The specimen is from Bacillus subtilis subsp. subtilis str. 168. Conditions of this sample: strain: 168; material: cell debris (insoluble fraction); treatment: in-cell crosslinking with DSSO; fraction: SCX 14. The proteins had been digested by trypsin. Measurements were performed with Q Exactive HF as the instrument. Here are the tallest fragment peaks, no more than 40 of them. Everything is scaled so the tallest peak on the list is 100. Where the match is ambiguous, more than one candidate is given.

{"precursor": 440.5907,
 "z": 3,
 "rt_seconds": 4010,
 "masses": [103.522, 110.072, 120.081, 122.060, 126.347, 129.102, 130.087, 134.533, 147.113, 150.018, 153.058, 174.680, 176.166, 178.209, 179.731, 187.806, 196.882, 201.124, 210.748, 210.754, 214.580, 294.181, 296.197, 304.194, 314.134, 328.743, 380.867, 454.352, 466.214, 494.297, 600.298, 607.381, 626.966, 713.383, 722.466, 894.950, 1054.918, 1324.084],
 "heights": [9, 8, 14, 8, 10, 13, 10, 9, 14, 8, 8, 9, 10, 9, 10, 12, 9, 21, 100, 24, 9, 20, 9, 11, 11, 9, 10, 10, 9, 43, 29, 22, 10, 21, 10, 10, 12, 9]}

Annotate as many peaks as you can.
mz,ion
147.113,y1 +K
294.181,y2 +F
494.297,y4 +SL
607.381,y5 +I
304.194,y5++
600.298,b5
713.383,b6 +L
129.102,y1-H2O
130.087,y1-NH3
120.081,imm(F)

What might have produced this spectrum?
NKEDILISLFK
Confidence: 99%